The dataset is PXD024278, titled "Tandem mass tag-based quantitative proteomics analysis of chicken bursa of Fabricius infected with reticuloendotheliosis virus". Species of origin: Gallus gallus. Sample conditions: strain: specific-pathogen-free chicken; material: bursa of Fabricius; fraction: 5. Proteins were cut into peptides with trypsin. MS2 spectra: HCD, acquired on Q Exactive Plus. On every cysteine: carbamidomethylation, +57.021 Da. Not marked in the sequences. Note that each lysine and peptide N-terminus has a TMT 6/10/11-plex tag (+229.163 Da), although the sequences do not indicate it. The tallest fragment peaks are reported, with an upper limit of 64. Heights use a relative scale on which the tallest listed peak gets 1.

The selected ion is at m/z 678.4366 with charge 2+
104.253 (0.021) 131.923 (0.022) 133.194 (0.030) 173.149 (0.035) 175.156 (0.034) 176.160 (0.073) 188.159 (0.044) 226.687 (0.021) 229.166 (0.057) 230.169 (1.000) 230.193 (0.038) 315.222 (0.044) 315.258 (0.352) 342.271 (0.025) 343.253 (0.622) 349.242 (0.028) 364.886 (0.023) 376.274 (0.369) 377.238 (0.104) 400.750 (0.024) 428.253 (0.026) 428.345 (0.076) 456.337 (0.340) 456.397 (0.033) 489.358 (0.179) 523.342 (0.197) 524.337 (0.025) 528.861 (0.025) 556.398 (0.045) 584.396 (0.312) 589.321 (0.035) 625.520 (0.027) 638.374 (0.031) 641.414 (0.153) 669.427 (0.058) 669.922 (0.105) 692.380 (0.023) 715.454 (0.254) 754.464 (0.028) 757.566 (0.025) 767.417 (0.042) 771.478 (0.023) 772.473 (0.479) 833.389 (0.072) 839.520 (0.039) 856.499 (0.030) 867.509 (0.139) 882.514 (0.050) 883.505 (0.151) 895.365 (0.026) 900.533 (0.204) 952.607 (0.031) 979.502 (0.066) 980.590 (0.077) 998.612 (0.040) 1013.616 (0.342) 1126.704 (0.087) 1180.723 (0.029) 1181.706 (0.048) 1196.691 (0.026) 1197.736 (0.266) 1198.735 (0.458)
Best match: IIQGPEIK
Reliability: firm
PTMs: only the fixed ones
Molecular formula: C57[13C]8H112N12[15N]2O16
Error: -0.2 ppm
Cleavages seen: 6 of 7
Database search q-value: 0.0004
Observed mass: 1354.859 Da
Peak labels:
- 230.169: tag ion
- 315.258: a1
- 343.253: b1
- 376.274: y1
- 428.345: a2
- 456.337: b2
- 489.358: y2
- 556.398: a3
- 584.396: b3
- 641.414: b4
- 669.427: precursor-H2O 2+
- 669.922: precursor-NH3 2+
- 715.454: y4
- 754.464: y5-H2O
- 772.473: y5
- 839.520: a6
- 867.509: b6
- 882.514: y6-H2O
- 883.505: y6-NH3
- 900.533: y6
- 952.607: a7
- 980.590: b7
- 1013.616: y7